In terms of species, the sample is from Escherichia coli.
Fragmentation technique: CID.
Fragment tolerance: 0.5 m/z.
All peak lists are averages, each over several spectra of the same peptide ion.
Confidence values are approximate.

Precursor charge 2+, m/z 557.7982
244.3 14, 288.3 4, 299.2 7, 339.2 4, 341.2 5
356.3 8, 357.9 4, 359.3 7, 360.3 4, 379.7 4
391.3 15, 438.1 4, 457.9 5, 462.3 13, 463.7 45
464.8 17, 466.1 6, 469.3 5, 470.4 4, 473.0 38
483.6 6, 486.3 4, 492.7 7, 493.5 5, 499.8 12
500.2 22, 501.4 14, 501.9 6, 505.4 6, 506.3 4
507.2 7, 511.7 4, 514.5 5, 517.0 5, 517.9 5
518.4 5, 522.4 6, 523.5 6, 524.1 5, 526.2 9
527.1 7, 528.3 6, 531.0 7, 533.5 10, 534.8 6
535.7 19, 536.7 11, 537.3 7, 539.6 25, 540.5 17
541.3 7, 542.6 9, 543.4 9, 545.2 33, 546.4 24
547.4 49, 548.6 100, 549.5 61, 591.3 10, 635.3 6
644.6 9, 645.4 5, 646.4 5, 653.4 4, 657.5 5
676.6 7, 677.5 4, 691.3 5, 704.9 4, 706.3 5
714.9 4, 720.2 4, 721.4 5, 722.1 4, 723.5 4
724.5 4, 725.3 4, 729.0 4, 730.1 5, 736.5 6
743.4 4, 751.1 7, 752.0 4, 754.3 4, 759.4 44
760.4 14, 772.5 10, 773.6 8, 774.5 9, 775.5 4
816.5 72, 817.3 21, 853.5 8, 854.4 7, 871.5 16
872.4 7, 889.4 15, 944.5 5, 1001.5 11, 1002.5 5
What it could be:
1. IGQGPAEAFPK	99%
Elemental formula: C51H79N13O15
Species: Escherichia coli
Residues the ladder does not order: P5-A6, P10-K11
Fragment assignments: [(244.3, "y2"), (391.3, "y3"), (462.3, "y4"), (591.3, "y5"), (759.4, "y7"), (816.5, "y8"), (944.5, "y9"), (473.0, "y9^2"), (1001.5, "y10"), (299.2, "b3"), (356.3, "b4"), (653.4, "b7"), (724.5, "b8"), (871.5, "b9"), (339.2, "b4-NH3"), (853.5, "b9-H2O"), (548.6, "p-H2O^2"), (760.4, "y7 isotope"), (872.4, "b9 isotope"), (1002.5, "y10 isotope")]